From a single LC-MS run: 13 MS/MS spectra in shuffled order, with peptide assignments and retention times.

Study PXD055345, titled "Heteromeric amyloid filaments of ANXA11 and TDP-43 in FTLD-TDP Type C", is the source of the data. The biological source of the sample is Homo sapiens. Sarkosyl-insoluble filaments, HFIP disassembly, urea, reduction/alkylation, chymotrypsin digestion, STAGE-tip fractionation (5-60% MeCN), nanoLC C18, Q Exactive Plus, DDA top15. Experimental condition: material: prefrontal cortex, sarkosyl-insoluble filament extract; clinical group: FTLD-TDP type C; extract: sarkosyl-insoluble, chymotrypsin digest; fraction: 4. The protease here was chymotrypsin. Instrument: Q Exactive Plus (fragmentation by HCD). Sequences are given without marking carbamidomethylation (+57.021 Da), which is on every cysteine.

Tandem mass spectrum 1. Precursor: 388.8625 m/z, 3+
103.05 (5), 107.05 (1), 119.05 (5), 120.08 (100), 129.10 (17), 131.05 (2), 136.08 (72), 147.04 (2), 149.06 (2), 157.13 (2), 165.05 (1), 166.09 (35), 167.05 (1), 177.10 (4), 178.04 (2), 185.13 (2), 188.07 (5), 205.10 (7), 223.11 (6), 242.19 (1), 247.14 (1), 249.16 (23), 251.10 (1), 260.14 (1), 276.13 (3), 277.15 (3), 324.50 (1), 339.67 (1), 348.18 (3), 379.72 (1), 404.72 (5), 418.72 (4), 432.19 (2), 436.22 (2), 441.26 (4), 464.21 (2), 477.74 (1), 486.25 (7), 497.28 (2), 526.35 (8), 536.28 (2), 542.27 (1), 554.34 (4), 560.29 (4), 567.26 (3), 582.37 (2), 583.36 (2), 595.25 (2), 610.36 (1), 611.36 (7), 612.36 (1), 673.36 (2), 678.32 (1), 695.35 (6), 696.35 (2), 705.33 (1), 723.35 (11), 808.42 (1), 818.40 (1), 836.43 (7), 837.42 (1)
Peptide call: YLKMKGDYF (very likely, 90%)
Assigned peaks: imm. F 120.08, imm. Y 136.08, y1 166.09, a2 249.16, b7 836.43, b7++ 418.72, b2 277.15, internal KGDY 464.21, b4 536.28, internal MKGD 432.19, internal LK 242.19, internal KM 260.14
Retention time: 61.1 min

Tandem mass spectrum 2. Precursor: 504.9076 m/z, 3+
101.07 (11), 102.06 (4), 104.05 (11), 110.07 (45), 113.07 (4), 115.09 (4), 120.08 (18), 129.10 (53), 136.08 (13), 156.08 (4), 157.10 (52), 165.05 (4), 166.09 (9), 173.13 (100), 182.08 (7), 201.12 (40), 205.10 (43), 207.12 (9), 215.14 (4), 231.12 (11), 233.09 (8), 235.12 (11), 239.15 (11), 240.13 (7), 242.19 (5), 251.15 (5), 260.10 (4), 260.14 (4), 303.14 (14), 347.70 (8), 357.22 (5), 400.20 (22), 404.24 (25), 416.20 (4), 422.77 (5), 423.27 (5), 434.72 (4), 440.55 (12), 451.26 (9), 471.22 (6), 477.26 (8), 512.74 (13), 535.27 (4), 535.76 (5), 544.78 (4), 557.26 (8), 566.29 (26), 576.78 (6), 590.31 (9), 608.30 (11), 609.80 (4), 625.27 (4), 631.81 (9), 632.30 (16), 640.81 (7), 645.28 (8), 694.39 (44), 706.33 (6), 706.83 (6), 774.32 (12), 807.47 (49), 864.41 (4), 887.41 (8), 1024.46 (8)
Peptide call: TMQKHLEMNPHF (near certain, 99%)
Assigned peaks: imm. H 110.07, a2 205.10, y3 400.20, imm. F 120.08, y10-NH3++ 632.30, y2 303.14, y8++ 512.74, y6 774.32, imm. Q 101.07, imm. M 104.05, b5-H2O 608.30, y1 166.09, y10-H2O++ 631.81, y8 1024.46, y7 887.41, y5 645.28, b9++ 557.26, b2 233.09, y10++ 640.81, y11++ iso1 706.83, y11+++ 471.22, y11++ 706.33, y9++ 576.78, b7++ 434.72, imm. E 102.06
Retention time: 48.7 min

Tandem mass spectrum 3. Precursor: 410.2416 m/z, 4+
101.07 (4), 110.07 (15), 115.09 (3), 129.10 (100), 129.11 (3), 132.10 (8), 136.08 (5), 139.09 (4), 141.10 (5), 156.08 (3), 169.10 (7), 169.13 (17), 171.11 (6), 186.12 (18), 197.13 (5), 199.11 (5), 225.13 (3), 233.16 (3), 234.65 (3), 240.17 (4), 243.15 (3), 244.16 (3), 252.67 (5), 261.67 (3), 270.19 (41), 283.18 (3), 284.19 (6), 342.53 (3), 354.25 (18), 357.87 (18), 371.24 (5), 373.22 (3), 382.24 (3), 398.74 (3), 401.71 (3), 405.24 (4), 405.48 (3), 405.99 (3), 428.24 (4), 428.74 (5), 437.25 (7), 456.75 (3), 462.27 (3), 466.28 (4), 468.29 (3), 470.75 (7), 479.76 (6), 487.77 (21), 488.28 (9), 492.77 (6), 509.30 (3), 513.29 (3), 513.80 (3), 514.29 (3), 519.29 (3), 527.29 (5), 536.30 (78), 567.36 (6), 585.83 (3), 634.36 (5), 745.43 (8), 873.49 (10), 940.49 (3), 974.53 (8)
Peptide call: GKGKPVPTQGSRKGGAL (near certain, 99%)
Assigned peaks: y11++ 536.30, y10++ 487.77, b2 186.12, y11+++ 357.87, internal PV-CO 169.13, y9 873.49, y1 132.10, y10 974.53, y8 745.43, y9++ 437.25, b2-NH3 169.10, b6 567.36, b6++ 284.19, internal PT-CO 171.11, y11-H2O++ 527.29, b4 371.24, y13++ 634.36, internal PT 199.11, y9-NH3++ 428.74, internal PV 197.13, imm. Q 101.07, y9-H2O++ 428.24, y12++ 585.83, b5++ 234.65, b3-H2O 225.13, internal GKP 283.18, b3 243.15, prec-NH3++++ 405.99, internal GKPV 382.24, b5 468.29, y8++ 373.22, b11++ 519.29, imm. R 129.11
Retention time: 12.8 min

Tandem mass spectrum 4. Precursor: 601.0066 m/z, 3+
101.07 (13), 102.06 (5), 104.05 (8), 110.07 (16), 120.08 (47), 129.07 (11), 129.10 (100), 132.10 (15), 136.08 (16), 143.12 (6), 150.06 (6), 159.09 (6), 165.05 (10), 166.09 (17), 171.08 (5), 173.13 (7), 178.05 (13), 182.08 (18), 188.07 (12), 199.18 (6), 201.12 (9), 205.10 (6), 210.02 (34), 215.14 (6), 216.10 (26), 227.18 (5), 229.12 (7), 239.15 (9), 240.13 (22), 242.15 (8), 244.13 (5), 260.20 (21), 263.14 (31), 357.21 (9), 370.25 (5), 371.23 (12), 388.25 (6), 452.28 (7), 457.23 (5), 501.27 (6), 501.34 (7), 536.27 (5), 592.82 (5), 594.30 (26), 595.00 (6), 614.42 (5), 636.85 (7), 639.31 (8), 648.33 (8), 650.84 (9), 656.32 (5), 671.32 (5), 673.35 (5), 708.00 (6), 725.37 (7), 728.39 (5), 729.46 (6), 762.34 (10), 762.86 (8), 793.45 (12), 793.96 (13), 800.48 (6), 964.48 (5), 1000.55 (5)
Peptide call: TNSEKIKEAADIIQKL (near certain, 99%)
Assigned peaks: b2 216.10, b11++ 594.30, y2 260.20, y1 132.10, imm. Q 101.07, y14++ iso1 793.96, y3-NH3 371.23, y14++ 793.45, b12++ 650.84, y4 501.34, y6 729.46, y7 800.48, prec-H2O+++ 595.00, b9++ 501.27, y3 388.25, imm. E 102.06, y3-H2O 370.25, y5 614.42, b6-NH3 656.32, y9 1000.55, b8-NH3++ 457.23, b6 673.35
Retention time: 85.4 min

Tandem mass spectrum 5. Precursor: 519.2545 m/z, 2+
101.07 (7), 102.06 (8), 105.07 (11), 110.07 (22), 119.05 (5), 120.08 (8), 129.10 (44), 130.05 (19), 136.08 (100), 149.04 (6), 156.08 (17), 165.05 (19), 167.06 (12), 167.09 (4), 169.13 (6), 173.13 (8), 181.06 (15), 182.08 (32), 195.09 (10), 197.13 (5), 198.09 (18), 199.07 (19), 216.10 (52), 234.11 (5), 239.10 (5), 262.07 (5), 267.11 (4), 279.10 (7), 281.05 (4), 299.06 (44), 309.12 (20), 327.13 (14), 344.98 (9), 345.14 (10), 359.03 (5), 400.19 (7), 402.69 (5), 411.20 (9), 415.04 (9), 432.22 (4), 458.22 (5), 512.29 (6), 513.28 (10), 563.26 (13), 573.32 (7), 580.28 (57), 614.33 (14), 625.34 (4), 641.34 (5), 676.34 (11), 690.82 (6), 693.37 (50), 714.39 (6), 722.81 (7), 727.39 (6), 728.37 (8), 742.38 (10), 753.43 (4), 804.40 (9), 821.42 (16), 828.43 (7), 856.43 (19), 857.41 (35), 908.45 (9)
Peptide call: [Acetyl]-SSQIRQNY (near certain, 99%)
Assigned peaks: imm. Y 136.08, y4 580.28, internal SQ 216.10, y5 693.37, y1 182.08, b2-H2O 199.07, b1 130.05, b7 856.43, internal SQ-H2O 198.09, b3-H2O 327.13, b5 614.33, y4-NH3 563.26, y5-NH3 676.34, b3 345.14, b6 742.38, y7 908.45, y6-NH3 804.40, a1 102.06, imm. Q 101.07, y2-NH3 279.10, a7 828.43, internal IRQN 512.29, a6 714.39, b4 458.22
Retention time: 34.5 min

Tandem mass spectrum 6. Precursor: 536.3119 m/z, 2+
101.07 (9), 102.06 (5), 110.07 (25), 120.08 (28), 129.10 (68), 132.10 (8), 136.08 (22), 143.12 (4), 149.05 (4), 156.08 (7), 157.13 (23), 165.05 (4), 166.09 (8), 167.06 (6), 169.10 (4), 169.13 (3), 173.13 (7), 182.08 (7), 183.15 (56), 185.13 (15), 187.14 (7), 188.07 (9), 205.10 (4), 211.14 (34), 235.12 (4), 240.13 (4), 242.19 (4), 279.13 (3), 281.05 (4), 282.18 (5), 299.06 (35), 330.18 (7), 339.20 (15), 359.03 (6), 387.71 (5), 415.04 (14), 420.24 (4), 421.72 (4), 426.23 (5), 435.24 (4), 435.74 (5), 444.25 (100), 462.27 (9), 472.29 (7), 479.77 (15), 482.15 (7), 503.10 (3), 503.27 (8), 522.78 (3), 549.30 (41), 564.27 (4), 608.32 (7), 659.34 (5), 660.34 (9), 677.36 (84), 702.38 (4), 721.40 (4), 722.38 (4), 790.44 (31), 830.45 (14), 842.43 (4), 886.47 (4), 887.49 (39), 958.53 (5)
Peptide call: LAPLQSSSRL (near certain, 99%)
Assigned peaks: y8++ 444.25, y6 677.36, internal PL-CO 183.15, y5 549.30, y8 887.49, internal PL 211.14, y7 790.44, a2 157.13, internal PLQ 339.20, y9++ 479.77, b2 185.13, imm. Q 101.07, y6-NH3 660.34, y4 462.27, y1 132.10, y6-H2O++ 330.18, y6-H2O 659.34, b3 282.18, y8-NH3++ 435.74, y9 958.53, internal PLQS 426.23, internal AP 169.10, y8-H2O++ 435.24
Retention time: 53.4 min

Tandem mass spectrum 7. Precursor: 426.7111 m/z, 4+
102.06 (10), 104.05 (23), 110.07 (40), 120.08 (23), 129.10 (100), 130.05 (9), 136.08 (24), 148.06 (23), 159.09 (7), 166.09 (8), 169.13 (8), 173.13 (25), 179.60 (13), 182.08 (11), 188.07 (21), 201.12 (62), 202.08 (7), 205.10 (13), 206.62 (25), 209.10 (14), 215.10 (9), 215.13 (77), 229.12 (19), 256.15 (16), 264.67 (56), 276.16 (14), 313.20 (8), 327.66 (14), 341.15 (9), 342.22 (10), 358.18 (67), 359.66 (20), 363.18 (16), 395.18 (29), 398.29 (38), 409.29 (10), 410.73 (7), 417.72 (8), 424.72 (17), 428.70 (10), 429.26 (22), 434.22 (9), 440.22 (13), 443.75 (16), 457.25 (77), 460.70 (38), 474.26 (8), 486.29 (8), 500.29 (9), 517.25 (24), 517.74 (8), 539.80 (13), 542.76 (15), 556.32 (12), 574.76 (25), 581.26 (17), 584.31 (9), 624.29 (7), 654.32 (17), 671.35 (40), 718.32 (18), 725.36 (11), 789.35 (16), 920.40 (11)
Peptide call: SNRVVDLMAHM[Oxidation]ASKE (near certain, 99%)
Assigned peaks: b4 457.25, b3 358.18, b6 671.35, imm. H 110.07, y8++ 460.70, y7++ 395.18, y10++ 574.76, y9++ 517.25, imm. M 104.05, y1 148.06, a4 429.26, y6++ 359.66, y6 718.32, y5 581.26, b6-NH3 654.32, y3 363.18, y7 789.35, y10-CH4SO++ 542.76, y4-NH3++ 209.10, y2 276.16, b6-NH3++ 327.66, b4-NH3 440.22, b3++ 179.60, b5 556.32, y8 920.40, y7-CH4SO 725.36, y8-CH4SO++ 428.70, imm. E 102.06, internal VD 215.10, b3-NH3 341.15, y1-H2O 130.05, y4 434.22, b2 202.08, y11++ 624.29
Retention time: 47.8 min

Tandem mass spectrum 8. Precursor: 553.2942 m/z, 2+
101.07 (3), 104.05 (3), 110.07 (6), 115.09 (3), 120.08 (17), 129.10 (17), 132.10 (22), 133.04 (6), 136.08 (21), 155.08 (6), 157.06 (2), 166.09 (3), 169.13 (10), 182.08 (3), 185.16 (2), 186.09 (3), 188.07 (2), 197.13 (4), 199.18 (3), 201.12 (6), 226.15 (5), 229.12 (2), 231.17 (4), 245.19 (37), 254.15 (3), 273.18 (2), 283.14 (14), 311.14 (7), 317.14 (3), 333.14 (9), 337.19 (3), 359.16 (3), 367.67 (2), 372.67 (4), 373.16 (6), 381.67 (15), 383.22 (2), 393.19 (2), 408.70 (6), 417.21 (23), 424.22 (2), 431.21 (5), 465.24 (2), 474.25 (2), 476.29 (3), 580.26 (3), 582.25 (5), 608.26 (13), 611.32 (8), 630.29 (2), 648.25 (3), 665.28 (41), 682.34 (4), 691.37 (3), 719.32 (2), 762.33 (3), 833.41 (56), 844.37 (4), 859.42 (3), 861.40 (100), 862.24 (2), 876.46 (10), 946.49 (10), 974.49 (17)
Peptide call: CRYQGPVLL (near certain, 99%)
Assigned peaks: b7 861.40, a7 833.41, b5 665.28, y2 245.19, y1 132.10, imm. Y 136.08, b8 974.49, b6++ 381.67, b4 608.26, a8 946.49, internal PV-CO 169.13, b5++ 333.14, b6-NH3++ 373.16, a1 133.04, internal GP 155.08, b7++ 431.21, b7-NH3 844.37, b6-H2O++ 372.67, internal PV 197.13, b2 317.14, internal QG 186.09, a4 580.26, internal GPV 254.15, imm. Q 101.07, b6 762.33, b5-NH3 648.25
Retention time: 73.2 min

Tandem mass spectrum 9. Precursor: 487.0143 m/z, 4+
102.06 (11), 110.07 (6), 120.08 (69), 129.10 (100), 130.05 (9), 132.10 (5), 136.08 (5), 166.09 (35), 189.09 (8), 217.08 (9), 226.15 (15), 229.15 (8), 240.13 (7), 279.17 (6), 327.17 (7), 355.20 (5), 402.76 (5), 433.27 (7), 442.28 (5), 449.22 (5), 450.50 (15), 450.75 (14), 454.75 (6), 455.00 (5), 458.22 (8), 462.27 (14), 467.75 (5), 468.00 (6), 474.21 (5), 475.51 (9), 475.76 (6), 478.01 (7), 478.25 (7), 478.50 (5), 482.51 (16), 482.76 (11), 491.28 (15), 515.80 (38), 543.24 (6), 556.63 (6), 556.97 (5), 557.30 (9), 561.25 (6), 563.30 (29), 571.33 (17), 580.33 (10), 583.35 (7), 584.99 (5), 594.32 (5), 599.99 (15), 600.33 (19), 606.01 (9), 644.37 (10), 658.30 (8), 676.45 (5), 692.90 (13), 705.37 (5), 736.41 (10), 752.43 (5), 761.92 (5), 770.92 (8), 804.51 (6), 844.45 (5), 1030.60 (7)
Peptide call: [Acetyl]-SKSESPKEPEQLRKLF (near certain, 99%)
Assigned peaks: imm. F 120.08, y8++ 515.80, y1 166.09, y14+++ 563.30, y9-H2O++ 571.33, prec-H2O++++ 482.51, y12+++ 491.28, y5+++ 226.15, y11+++ 462.27, y11++ 692.90, prec-NH3++++ 482.76, a1 102.06, y10++ 644.37, y12++ 736.41, y9++ 580.33, y15+++ 606.01, internal SE 217.08, b1 130.05, internal SE-CO 189.09, b6 658.30, b8++ 458.22, b2-H2O 240.13, y8 1030.60, b3-H2O 327.17, y15++++ 454.75, b5 561.25, b5-H2O 543.24, y6 804.51, y2 279.17, y14++ 844.45, y15++++ iso1 455.00, y6++ 402.76, y5 676.45, b8-H2O++ 449.22, internal PKE 355.20, b4 474.21, internal PEQLRK 752.43
Retention time: 68.4 min

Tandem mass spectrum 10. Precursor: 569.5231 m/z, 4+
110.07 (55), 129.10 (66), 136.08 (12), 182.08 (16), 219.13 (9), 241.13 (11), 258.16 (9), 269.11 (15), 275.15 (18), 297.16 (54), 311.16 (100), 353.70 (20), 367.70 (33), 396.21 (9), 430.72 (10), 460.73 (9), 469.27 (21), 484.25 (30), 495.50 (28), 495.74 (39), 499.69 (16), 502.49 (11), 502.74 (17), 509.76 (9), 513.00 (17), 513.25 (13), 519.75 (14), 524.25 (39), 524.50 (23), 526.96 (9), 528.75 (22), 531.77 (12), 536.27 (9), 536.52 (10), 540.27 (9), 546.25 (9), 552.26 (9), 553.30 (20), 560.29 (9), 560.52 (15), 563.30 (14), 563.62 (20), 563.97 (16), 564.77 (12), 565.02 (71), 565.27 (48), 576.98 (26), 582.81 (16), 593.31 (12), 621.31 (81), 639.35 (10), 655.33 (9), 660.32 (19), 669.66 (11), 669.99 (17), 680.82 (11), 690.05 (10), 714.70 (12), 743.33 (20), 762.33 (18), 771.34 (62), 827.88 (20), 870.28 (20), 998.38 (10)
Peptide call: TRPEHLGSSAKIKCSGCHSY (near certain, 99%)
Assigned peaks: b5++ 311.16, b5 621.31, prec-H2O++++ 565.02, y14++ 771.34, imm. H 110.07, prec-H2O++++ iso1 565.27, b6++ 367.70, b4 484.25, b13+++ 469.27, y15++ 827.88, y7 870.28, y14-H2O++ 762.33, b18+++ iso1 669.99, b11++ 582.81, y8++ 499.69, y1 182.08, y2 269.11, a5 593.31, imm. Y 136.08, b18+++ 669.66, b2-NH3 241.13, b12++ 639.35, b8-H2O++ 430.72, y8 998.38, b7++ 396.21, b10-H2O++ 509.76, y15+++ 552.26, b2 258.16
Retention time: 19.4 min

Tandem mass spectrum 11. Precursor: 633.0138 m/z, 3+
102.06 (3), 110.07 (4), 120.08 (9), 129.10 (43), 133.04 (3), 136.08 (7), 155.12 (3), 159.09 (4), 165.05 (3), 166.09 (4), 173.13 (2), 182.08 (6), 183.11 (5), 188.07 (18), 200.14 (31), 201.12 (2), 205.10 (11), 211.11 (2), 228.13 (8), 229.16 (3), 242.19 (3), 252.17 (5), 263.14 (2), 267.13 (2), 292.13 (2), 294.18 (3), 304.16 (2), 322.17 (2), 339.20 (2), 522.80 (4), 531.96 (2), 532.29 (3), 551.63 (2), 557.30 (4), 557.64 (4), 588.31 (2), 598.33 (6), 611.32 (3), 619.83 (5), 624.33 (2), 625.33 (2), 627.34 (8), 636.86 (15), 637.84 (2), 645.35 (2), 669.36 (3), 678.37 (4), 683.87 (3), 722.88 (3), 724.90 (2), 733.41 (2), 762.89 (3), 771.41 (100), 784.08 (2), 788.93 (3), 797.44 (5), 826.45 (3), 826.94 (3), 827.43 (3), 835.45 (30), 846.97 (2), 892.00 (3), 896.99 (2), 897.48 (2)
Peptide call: NLKPGDVERRLSVEVW (near certain, 99%)
Assigned peaks: y13++ 771.41, a2 200.14, y14++ 835.45, y10++ 636.86, y1 205.10, b2 228.13, prec-NH3+++ 627.34, internal LS-H2O 183.11, b14++ 797.44, imm. W 159.09, y8++ 522.80, y14+++ iso1 557.64, y14+++ 557.30, y14-NH3++ 826.94, b14-NH3++ 788.93, y13-NH3++ 762.89, y14-H2O++ 826.45, y15++ 892.00, imm. E 102.06, y12++ 722.88, internal LK 242.19, b6 625.33, y2 304.16, internal LS-CO 173.13, b15++ 846.97, b3-NH3 339.20, b2-NH3 211.11, internal LS 201.12
Retention time: 88.3 min

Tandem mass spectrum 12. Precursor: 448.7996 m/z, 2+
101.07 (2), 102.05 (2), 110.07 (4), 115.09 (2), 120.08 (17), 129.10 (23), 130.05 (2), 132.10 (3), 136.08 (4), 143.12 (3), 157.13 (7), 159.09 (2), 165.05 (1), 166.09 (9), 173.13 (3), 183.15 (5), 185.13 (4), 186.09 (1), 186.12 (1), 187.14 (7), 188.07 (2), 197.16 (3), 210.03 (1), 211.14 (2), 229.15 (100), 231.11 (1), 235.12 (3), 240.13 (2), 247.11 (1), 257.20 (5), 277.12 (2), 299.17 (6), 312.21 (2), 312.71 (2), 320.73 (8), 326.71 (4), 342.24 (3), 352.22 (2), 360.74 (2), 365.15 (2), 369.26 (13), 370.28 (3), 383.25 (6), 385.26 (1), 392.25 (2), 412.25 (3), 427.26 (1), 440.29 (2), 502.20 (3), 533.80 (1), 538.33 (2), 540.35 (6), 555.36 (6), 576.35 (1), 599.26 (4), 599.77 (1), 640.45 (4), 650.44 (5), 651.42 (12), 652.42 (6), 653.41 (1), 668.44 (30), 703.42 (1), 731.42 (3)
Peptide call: KKQGLLPL (near certain, 99%)
Assigned peaks: y2 229.15, b6 668.44, b6-NH3 651.42, b5 555.36, internal QGL 299.17, b7++ 383.25, b6-H2O 650.44, b2 257.20, a6 640.45, internal QGLL 412.25, y3 342.24, y1 132.10, prec-NH3++ 440.29, imm. Q 101.07, b5-NH3 538.33, y2-H2O 211.14, internal KQGL 427.26, b3 385.26, internal QG 186.09
Retention time: 60.9 min

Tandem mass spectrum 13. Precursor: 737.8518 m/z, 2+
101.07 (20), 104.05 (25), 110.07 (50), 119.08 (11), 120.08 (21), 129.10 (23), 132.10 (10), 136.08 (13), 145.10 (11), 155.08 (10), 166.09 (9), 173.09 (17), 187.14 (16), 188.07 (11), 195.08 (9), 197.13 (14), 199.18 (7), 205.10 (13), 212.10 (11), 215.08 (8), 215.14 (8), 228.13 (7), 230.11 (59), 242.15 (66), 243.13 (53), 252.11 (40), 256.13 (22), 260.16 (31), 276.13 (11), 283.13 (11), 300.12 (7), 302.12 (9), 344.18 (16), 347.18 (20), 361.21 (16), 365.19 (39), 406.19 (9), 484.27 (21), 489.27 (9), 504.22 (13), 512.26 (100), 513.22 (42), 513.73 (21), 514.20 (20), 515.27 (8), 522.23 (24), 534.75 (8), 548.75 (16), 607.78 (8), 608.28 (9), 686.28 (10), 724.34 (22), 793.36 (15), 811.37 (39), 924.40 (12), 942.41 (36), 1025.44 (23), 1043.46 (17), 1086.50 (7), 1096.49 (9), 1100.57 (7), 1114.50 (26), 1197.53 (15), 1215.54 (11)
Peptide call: HNLFPDSMTATQL (near certain, 99%)
Assigned peaks: b4 512.26, y2-H2O 242.15, internal TQ 230.11, y2-NH3 243.13, imm. H 110.07, b2 252.11, b7 811.37, b3 365.19, b8 942.41, y2 260.16, b10 1114.50, imm. M 104.05, b9++ 522.23, b9-H2O 1025.44, b6 724.34, imm. F 120.08, a4 484.27, imm. Q 101.07, b3-H2O 347.18, internal TA 173.09, b9 1043.46, y3 361.21, b10-H2O++ 548.75, y3-NH3 344.18, b11-H2O 1197.53, b7-H2O 793.36, b8-H2O 924.40, internal TA-CO 145.10, b11 1215.54, internal TQ-H2O 212.10, y1 132.10, internal TA-H2O 155.08, b7++ 406.19, b10-H2O 1096.49, b11++ 608.28, a10 1086.50, internal NL 228.13, internal PDS 300.12
Retention time: 91.2 min